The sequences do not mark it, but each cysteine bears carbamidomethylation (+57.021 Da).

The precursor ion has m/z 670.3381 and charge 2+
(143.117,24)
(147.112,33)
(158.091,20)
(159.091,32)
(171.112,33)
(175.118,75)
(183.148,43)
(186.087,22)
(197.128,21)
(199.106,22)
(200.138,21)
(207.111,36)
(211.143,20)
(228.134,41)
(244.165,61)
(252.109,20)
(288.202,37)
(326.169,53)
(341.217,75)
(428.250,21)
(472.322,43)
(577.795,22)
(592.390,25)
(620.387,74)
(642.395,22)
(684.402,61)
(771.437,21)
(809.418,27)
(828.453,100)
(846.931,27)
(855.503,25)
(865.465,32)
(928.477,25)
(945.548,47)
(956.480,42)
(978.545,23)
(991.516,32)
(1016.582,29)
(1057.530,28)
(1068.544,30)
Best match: ANPTFSFFSPPK
Certainty: 99%
Calculated mass: 1338.6608 Da; Error: +0.6 ppm; Bonds covered: 8 of 11; From protein: Cathepsin propeptide inhibitor domain-containing protein (PTTT1_LOCUS478, A0A8J9SWT6); Protein positions: 431-442; Observed mass: 1338.662 Da; Stretches of unproven order: A1-N2, S6-F8
Ion assignments:
(143.117,24) unassigned
(147.112,33) y1
(158.091,20) a2
(159.091,32) unassigned
(171.112,33) unassigned
(175.118,75) unassigned
(183.148,43) unassigned
(186.087,22) b2
(197.128,21) unassigned
(199.106,22) unassigned
(200.138,21) unassigned
(207.111,36) unassigned
(211.143,20) unassigned
(228.134,41) unassigned
(244.165,61) y2
(252.109,20) unassigned
(288.202,37) unassigned
(326.169,53) unassigned
(341.217,75) y3
(428.250,21) y4
(472.322,43) unassigned
(577.795,22) y10^2
(592.390,25) unassigned
(620.387,74) unassigned
(642.395,22) unassigned
(684.402,61) unassigned
(771.437,21) unassigned
(809.418,27) y7
(828.453,100) unassigned
(846.931,27) unassigned
(855.503,25) unassigned
(865.465,32) unassigned
(928.477,25) unassigned
(945.548,47) unassigned
(956.480,42) y8
(978.545,23) unassigned
(991.516,32) unassigned
(1016.582,29) unassigned
(1057.530,28) y9
(1068.544,30) unassigned

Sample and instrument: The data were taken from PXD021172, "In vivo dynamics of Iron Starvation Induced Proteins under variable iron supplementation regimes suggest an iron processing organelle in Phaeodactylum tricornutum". Species of origin: Phaeodactylum tricornutum. Conditions of this sample: material: cells. The peptides result from digestion with trypsin. For these measurements the instrument was Q Exactive Plus.